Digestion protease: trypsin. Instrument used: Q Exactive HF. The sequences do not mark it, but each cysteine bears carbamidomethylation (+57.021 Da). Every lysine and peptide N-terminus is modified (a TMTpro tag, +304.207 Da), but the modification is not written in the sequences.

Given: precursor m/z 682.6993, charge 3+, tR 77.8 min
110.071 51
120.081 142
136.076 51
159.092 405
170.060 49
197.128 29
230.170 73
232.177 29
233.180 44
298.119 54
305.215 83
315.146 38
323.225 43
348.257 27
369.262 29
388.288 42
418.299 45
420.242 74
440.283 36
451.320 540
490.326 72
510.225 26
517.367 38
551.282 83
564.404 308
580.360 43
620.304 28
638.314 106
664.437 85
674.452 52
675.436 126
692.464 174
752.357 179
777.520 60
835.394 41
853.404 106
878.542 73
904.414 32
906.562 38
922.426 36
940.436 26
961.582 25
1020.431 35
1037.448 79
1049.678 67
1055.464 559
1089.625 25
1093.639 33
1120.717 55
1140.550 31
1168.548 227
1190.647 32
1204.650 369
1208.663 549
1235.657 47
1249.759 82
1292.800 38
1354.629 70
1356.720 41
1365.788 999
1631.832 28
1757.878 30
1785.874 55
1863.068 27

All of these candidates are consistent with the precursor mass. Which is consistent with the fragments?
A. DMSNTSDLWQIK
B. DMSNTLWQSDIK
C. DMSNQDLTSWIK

A (DMSNTSDLWQIK). The b and y ions that match come to 13 for A, 7 for B and 6 for C.

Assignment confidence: very high
Ion assignments: 451.32 = y1, 564.40 = y2, 692.46 = y3, 878.54 = y4, 420.24 = b1, 551.28 = b2, 638.31 = b3, 752.36 = b4, 853.40 = b5, 940.44 = b6, 1055.46 = b7, 1168.55 = b8, 1354.63 = b9, 674.45 = y3-H2O, 675.44 = y3-NH3, 1089.63 = y6-NH3, 620.30 = b3-H2O, 835.39 = b5-H2O, 922.43 = b6-H2O, 1037.45 = b7-H2O, 1140.55 = a8, 315.15 = internal WQ, 159.09 = imm(W), 305.22 = whole tag